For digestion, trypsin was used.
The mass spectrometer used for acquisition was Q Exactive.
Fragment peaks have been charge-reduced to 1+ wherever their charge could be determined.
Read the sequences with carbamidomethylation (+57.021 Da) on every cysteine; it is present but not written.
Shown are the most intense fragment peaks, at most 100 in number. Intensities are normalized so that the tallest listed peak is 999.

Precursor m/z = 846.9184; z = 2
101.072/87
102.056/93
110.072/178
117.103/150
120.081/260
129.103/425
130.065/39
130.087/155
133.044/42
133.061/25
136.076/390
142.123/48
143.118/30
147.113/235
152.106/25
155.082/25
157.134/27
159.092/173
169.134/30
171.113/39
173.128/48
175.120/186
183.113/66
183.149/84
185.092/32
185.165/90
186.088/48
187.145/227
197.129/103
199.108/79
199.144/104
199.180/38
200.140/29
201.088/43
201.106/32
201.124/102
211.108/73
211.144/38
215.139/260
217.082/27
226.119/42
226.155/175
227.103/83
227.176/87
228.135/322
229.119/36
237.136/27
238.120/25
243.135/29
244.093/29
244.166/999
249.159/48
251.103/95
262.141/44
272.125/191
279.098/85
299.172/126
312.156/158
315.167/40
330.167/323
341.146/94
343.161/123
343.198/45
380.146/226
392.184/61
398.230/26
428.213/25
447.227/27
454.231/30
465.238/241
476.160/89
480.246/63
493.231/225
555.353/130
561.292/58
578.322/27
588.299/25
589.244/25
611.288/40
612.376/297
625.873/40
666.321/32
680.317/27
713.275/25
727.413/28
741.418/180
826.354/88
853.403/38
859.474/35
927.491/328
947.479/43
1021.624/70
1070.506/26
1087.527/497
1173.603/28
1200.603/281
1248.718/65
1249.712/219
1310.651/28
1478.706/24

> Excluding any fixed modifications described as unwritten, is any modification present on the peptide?
No, there is none to report.

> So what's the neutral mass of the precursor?
1691.822 Da, the result of (m/z minus 1.00728) times 2.

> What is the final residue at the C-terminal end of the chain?
The residue is lysine (K).

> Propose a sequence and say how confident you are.
ITDYLCWEGPTIPK (0.99)

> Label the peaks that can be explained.
- y2, 244.166
- y9, 1087.527
- y1-H2O, 129.103
- immonium Y, 136.076
- y8, 927.491
- b3, 330.167
- y6, 612.376
- y10, 1200.603
- b2, 215.139
- a4, 465.238
- y1, 147.113
- a2, 187.145
- TDY internal, 380.146
- b4, 493.231
- y7, 741.418
- y2-H2O, 226.155
- immonium W, 159.092
- b3-H2O, 312.156
- y1-NH3, 130.087
- y5, 555.353
- b2-H2O, 197.129
- DY-CO internal, 251.103
- immonium E, 102.056
- CWE internal, 476.160
- DY internal, 279.098
- IP-CO internal, 183.149
- PT internal, 199.108
- DYL internal, 392.184
- immonium C(cam), 133.044
- PT-CO internal, 171.113
- IP internal, 211.144
- TD internal, 217.082
- y9-NH3, 1070.506
- LCWE internal, 589.244
- GP internal, 155.082
- b5-H2O, 588.299
- y12, 1478.706

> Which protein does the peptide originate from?
Elongation factor 1 gamma, putative (Tb11.01.4750, Q382L7), residues 510 to 523; it is shared, with other genes numbering 1.